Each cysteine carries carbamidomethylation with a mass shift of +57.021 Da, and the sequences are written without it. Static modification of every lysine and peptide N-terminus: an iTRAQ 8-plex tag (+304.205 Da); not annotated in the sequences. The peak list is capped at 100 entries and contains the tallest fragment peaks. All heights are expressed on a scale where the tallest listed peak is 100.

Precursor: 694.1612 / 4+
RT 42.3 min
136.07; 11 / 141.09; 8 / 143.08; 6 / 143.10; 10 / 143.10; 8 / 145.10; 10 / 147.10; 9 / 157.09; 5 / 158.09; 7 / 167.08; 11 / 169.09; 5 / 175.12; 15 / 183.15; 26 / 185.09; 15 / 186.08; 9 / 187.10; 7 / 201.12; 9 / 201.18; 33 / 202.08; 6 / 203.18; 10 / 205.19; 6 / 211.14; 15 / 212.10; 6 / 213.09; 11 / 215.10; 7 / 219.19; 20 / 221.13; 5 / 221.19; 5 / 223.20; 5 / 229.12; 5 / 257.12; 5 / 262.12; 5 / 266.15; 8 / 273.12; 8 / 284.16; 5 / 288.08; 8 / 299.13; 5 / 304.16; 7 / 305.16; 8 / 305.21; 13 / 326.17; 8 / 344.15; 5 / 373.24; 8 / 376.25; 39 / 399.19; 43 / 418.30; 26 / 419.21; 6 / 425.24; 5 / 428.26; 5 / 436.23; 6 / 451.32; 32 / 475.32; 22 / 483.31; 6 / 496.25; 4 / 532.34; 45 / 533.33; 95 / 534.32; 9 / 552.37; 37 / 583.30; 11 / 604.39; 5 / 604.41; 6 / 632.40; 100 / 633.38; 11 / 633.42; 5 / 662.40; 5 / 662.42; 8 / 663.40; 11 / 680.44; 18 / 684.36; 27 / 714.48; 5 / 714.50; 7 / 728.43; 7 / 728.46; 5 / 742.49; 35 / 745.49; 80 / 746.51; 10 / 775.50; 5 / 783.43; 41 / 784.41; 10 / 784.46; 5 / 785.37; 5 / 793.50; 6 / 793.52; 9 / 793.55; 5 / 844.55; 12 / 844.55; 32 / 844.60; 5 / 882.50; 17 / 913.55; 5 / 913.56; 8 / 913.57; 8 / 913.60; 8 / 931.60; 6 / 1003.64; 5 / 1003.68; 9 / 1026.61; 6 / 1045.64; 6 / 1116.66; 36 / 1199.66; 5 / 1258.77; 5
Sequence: IDVIVSNAAANPSVDPILQTK
Reliability: 99%
Chemical formula: C109[13C]14H209N31[15N]2O38; Precursor mass error: +11.2 ppm; Share of listed intensity explained: 40%; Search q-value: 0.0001; Residues whose order the peaks leave open: A9-D15, P16-I17
Peak labels: 299.13 (int NPS) | 326.17 (int DPI) | 399.19 (int PSVD) | 418.30 (b1) | 425.24 (int VDPI) | 451.32 (y1) | 533.33 (b2) | 552.37 (y2) | 604.41 (a3) | 632.40 (b3) | 662.42 (y3-H2O) | 663.40 (y3-NH3) | 680.44 (y3) | 745.49 (b4) | 775.50 (y4-H2O) | 793.50 (y4) | 844.55 (b5) | 913.57 (b6-H2O) | 931.60 (b6) | 1003.64 (y6) | 1045.64 (b7) | 1116.66 (b8)
Likely also present: AVGPIVDGDAVVTFNFR, 3+, precursor 694.39. Ions: 436.23 (y3) | 475.32 (b2) | 532.34 (b3) | 583.30 (y4) | 1199.66 (b10)

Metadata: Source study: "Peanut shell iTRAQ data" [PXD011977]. Biological source: Arachis hypogaea. Cleaved with trypsin. Note that the instrument was TripleTOF 5600.